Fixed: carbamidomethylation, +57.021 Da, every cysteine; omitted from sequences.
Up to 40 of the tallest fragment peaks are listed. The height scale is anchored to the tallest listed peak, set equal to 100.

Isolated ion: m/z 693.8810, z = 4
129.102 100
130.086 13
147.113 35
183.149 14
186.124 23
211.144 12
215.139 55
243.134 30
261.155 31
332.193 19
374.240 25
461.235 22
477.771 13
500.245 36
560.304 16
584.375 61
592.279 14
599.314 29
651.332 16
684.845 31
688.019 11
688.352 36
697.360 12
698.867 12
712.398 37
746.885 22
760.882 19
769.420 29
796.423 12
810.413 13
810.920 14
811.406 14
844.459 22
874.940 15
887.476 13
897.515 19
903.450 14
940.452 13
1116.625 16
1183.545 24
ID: LENDGSRKPGVIDKFTSDTKPIINK
Confidence: 0.90
Not ruled out: none
Modifications: none | Elemental formula: C121H202N34O40 | Precursor error: +4.7 ppm | Share of listed intensity explained: 43% | Backbone bonds with an ion: 7 of 24
Annotated peaks: y1-H2O (129.10); y1-NH3 (130.09); y1 (147.11); a2 (215.14); b2 (243.13); y2 (261.16); y3 (374.24); b13+++ (461.24); y5 (584.38); b14-NH3++ (746.89); y10 (1116.63)

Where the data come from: Organism(s): Homo sapiens. Sample details: clinical group: histologically normal; time: fetal; material: ovary; extract: basic reversed-phase peptide fractionation; method: basic reversed-phase fractionation, LTQ Orbitrap Elite; fraction: 11. Enzymatic digestion was performed using trypsin. Fragmentation by HCD.